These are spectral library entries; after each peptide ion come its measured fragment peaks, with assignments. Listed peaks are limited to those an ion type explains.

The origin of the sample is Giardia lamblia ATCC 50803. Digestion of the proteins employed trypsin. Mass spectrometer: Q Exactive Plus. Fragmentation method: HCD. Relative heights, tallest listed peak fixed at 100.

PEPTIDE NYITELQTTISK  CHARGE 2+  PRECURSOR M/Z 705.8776
101.071 12 immonium Q
102.055 13 immonium E
129.102 38 y1-H2O
130.087 9 y1-NH3
136.076 88 immonium Y
147.113 22 y1
234.145 13 y2
250.119 100 a2
278.113 51 b2
391.198 28 b3
448.277 12 y4
549.324 18 y5
677.382 17 y6
790.470 11 y7
919.507 12 y8
1020.556 54 y9
1133.636 28 y10
How sure: 0.99